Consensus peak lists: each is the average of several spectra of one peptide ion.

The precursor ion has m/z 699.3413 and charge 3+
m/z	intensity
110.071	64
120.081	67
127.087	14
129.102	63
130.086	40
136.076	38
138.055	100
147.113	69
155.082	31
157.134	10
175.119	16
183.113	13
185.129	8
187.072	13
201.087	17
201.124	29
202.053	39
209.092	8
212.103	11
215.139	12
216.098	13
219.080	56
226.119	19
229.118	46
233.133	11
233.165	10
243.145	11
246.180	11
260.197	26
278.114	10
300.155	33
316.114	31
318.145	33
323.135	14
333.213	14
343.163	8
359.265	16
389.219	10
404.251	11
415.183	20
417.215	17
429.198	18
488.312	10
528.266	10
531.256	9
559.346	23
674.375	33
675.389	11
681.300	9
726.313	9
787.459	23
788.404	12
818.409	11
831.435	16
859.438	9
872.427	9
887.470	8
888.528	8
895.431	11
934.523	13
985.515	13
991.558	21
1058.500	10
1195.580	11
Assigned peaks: y1 = 147.113 | y2 = 246.180 | y3 = 333.213 | y4 = 404.251 | y10 = 1195.580 | y16²⁺ = 818.409 | b2 = 219.080 | b14²⁺ = 726.313 | y1-H2O = 129.102 | y1-NH3 = 130.086 | b2-CH4SO = 155.082 | immonium H = 110.071 | immonium F = 120.081
Proposed sequence: AM(ox)IEAGAAAVHFEDQLASVK with a sodium ion in place of a proton (+21.982 Da) (unlocalised)
Conf.: good, 90%
Protein: Isocitrate lyase (aceA, P0A9G6); Position in protein: 174-193; Organism: Escherichia coli

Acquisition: Source species: Escherichia coli. Precursors were fragmented using HCD.